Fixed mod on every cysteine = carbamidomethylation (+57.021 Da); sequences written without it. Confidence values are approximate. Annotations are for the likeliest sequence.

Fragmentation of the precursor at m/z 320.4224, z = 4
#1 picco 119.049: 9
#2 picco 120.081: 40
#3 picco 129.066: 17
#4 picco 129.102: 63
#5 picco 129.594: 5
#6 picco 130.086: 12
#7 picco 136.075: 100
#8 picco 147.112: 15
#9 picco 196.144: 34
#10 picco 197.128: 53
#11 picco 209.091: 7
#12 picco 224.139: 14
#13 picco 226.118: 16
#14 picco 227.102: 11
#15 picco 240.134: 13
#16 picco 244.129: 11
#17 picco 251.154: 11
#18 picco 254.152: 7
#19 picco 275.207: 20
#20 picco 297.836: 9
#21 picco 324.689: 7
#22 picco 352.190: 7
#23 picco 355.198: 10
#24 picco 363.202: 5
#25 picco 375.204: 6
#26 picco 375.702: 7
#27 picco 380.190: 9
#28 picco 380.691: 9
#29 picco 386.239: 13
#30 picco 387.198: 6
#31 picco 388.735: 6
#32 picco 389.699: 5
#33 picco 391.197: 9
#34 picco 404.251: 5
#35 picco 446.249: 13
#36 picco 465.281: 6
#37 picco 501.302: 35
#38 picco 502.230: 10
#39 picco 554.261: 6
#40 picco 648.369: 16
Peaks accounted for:
147.112 → y1 +K
275.207 → y2 +K
404.251 → y3 +E
501.302 → y4 +P
251.154 → y4 2+
648.369 → y5 +F
324.689 → y5 2+
388.735 → y6 2+ +K
446.249 → y7 2+ +D
297.836 → y7 3+
352.190 → y8 3+ +Y
129.102 → y1-H2O
130.086 → y1-NH3
129.594 → y2-NH3 2+
386.239 → y3-H2O
197.128 → a2
209.091 → internal-PE-H2O
227.102 → internal-PE
244.129 → internal-DK
355.198 → internal-PEK
391.197 → internal-DKF
554.261 → internal-YDKF
120.081 → imm F
136.075 → imm Y
Top hit: (-17.03)-QIYDKFPEKK - 99%
Modifications: cyclisation to pyroglutamate on the N-terminus | Formula: C61H91N13O17 | Calculated mass: 1277.6656 Da | Bond coverage: 8 of 9 | Order not fixed by the main ion series: Q1-I2

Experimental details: Species of origin: Homo sapiens. Enzyme: trypsin. Fragmentation = HCD.